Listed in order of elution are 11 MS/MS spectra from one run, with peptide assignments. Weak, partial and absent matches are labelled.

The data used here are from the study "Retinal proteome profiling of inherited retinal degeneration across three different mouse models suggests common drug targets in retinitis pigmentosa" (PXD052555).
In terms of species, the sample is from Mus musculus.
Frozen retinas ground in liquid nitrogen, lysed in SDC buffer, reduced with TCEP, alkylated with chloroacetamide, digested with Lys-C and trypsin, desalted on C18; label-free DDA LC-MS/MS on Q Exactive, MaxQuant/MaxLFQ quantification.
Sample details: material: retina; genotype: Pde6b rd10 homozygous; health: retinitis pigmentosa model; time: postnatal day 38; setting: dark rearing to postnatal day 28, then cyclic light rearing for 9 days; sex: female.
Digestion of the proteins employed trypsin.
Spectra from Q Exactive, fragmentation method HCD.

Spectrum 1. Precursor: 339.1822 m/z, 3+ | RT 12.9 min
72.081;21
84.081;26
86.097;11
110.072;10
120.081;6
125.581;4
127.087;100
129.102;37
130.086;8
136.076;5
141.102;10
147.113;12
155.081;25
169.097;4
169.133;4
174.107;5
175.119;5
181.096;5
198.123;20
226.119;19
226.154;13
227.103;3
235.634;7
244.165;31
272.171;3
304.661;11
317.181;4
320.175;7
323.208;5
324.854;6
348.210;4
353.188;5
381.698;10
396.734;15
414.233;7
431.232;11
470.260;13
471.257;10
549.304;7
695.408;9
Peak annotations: 127.087 = a2, 129.102 = y1-H2O, 84.081 = imm. K-NH3, 155.081 = b2, 72.081 = imm. V, 226.154 = a3, 147.113 = y1, 304.661 = y6 2+, 431.232 = y9 2+, 471.257 = y5, 110.072 = imm. H, 381.698 = y8 2+, 130.086 = y1-NH3, 414.233 = y4, 320.175 = y10 3+, 353.188 = y7 2+, 317.181 = y3
Rank 1: GPVGPHGPP(+15.99)GK, 75%; else other, 25%

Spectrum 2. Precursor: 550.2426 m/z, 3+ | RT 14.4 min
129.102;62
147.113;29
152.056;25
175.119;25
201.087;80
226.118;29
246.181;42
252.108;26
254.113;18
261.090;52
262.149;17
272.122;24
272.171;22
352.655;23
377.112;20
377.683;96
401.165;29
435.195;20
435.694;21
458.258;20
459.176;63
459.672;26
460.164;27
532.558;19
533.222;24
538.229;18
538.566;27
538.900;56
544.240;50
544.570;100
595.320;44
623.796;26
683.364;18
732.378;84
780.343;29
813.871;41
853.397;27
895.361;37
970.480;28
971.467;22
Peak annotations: 544.570 = p-NH3 3+, 732.378 = y6, 459.176 = b7 2+, 544.240 = p-H2O 3+, 595.320 = y5, 623.796 = y10 2+, 252.108 = b2, 175.119 = y1, 262.149 = y2
Rank 1: HNERQDDHGYISR with a sodium ion in place of a proton (+21.982 Da) (unlocalised), 90%

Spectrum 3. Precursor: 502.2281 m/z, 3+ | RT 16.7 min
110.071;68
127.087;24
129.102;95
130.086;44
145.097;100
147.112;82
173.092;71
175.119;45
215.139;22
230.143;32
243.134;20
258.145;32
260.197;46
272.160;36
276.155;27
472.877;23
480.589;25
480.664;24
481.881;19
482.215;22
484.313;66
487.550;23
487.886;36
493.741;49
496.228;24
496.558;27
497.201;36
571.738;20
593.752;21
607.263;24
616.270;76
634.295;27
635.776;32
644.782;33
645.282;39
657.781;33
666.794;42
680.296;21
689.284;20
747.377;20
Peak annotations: 145.097 = a2, 129.102 = y1-H2O, 147.112 = y1, 616.270 = y10 2+, 173.092 = b2, 110.071 = imm. H, 130.086 = y1-NH3, 666.794 = y11 2+, 258.145 = y2-H2O, 496.558 = p-NH3 3+, 276.155 = y2, 607.263 = y10-H2O 2+, 496.228 = p-H2O 3+
Rank 1: TATPQQAQEVHEK plus a calcium ion in place of two protons (+37.947 Da), site not determined, 40%; else other, 60%

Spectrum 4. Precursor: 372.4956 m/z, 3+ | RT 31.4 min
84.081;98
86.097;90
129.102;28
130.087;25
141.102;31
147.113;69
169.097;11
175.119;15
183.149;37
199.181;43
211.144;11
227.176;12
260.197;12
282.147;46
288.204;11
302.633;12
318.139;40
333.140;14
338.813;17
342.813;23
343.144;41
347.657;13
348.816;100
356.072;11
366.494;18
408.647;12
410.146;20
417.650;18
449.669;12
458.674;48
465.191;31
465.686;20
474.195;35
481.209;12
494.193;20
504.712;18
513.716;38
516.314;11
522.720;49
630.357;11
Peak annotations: 348.816 = y9 3+, 84.081 = imm. K-NH3, 86.097 = imm. L/I, 147.113 = y1, 522.720 = y9 2+, 513.716 = y9-H2O 2+, 474.195 = y8 2+, 465.191 = y8-H2O 2+, 141.102 = a2, 129.102 = y1-H2O, 130.087 = y1-NH3, 465.686 = y8-NH3 2+, 417.650 = y7 2+, 366.494 = p-H2O 3+, 408.647 = y7-H2O 2+, 481.209 = y4, 169.097 = b2
Rank 1: APILSDSSC(+57.02)K, carrying a calcium ion in place of two protons (+37.947 Da) at an undetermined site, 90%

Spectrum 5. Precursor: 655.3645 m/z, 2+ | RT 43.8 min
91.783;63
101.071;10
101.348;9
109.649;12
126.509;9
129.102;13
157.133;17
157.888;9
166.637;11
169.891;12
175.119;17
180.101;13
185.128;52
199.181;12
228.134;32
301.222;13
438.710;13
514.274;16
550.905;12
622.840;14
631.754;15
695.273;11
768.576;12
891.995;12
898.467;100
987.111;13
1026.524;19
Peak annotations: 898.467 = y9, 185.128 = b2, 228.134 = VQ internal, 1026.524 = y10, 175.119 = y1, 157.133 = a2, 514.274 = y5, 101.071 = imm. Q
Rank 1: IAVQP(+15.99)GTLGPQGR, 35%; else other, 65%

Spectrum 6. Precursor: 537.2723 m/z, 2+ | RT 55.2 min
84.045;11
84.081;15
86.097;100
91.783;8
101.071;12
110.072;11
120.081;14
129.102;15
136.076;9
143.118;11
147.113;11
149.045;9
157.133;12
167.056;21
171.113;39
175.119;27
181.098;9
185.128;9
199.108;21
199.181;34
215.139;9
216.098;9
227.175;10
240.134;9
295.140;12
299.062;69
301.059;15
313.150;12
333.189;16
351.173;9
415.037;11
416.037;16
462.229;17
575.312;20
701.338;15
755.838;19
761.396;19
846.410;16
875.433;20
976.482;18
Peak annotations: 86.097 = imm. L/I, 171.113 = a2, 175.119 = y1, 199.108 = b2, 875.433 = y7, 575.312 = y5, 761.396 = y6, 976.482 = y8, 462.229 = y4, 333.189 = y3, 313.150 = b3, 295.140 = b3-H2O, 84.045 = imm. E-H2O, 181.098 = b2-H2O, 216.098 = TN internal
Rank 1: PTNWIEGTR, 99%

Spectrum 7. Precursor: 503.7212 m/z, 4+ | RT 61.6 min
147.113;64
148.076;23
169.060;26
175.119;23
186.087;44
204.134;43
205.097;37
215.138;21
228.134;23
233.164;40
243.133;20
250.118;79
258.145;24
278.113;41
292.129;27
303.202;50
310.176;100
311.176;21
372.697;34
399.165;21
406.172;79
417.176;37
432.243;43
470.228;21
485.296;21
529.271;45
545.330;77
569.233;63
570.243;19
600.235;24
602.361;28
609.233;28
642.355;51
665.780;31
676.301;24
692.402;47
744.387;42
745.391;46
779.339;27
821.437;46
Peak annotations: 310.176 = y2, 406.172 = b3, 250.118 = a2, 147.113 = y1, 569.233 = b4, 278.113 = b2, 665.780 = y11 2+, 609.233 = y10 2+, 600.235 = y10-H2O 2+, 676.301 = y6
Rank 1: (+57.02)-GYQYILEC(+57.02)DHHGGDYK, 75%; else other, 25%

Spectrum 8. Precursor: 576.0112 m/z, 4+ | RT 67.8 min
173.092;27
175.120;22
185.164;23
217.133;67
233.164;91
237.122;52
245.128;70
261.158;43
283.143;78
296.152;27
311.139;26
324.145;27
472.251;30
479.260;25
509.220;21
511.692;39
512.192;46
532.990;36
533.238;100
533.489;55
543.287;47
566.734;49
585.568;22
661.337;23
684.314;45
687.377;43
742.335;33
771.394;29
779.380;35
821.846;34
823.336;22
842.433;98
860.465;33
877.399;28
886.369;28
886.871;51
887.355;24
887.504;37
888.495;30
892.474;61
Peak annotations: 886.871 = y15 2+ M+1, 684.314 = y12 2+, 261.158 = y2, 532.990 = y18 4+, 779.380 = y6, 821.846 = y14 2+, 886.369 = y15 2+, 173.092 = b2, 479.260 = y4
Rank 1: ATPFIEC(+57.02)N(+0.98)GGRGTC(+57.02)HYFANK, 90%

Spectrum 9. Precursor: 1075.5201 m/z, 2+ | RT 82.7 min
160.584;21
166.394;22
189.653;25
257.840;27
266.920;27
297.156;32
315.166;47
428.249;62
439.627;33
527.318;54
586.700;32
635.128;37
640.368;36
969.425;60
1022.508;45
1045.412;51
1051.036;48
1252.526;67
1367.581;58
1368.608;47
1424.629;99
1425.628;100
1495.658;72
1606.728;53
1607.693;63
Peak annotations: 1425.628 = y12 M+1, 1424.629 = y12, 1495.658 = y13, 428.249 = b5, 527.318 = b6, 315.166 = b4, 297.156 = b4-H2O
Rank 1: AGSVLVQAGP(+15.99)WVGYEQANC(+57.02)K, 25%; else AGSVLVQAGPW(+15.99)VGYEQANC(+57.02)K, 10%; else other, 65%

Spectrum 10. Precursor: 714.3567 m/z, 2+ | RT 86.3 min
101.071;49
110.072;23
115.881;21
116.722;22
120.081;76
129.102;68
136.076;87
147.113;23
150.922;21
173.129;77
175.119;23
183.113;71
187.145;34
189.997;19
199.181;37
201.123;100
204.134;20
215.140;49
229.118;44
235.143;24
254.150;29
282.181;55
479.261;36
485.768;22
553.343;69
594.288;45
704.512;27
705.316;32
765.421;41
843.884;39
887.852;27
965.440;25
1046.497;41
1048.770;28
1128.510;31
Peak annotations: 201.123 = b2, 136.076 = imm. Y, 173.129 = a2, 120.081 = imm. F, 183.113 = b2-H2O, 129.102 = y1-H2O, 282.181 = b3-H2O, 101.071 = imm. Q, 594.288 = y5, 479.261 = y4, 705.316 = y6-H2O, 1128.510 = y9, 147.113 = y1, 204.134 = y2
Rank 1: VTVYELEN(+0.98)FQGK, 99%

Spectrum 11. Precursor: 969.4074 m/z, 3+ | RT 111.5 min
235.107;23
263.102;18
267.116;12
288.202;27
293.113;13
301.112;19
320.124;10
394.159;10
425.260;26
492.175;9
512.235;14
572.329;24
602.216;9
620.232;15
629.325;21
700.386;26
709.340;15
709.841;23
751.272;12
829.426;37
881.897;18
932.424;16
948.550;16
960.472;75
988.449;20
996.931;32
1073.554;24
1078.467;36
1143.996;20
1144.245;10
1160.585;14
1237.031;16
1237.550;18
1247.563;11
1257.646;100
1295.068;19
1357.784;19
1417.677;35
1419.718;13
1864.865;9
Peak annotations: 1257.646 = y10, 960.472 = y7, 829.426 = y6, 1078.467 = y17 2+, 1417.677 = y11, 996.931 = y16 2+, 288.202 = y2, 700.386 = y5, 425.260 = y3, 1073.554 = y8, 572.329 = y4, 709.841 = y11 2+ M+1, 235.107 = DF-CO internal, 629.325 = y10 2+, 1143.996 = y18 2+, 301.112 = N(+0.98)GQ internal, 881.897 = y14 2+, 263.102 = DF internal, 932.424 = y15 2+, 709.340 = y11 2+, 620.232 = b6, 1160.585 = y9, 293.113 = YE internal, 751.272 = b7, 320.124 = b3, 394.159 = YET internal, 602.216 = b6-H2O, 492.175 = b5
Rank 1: GDFN(+0.98)GQMYETTEDC(+57.02)PSIMEQFHLR, 95%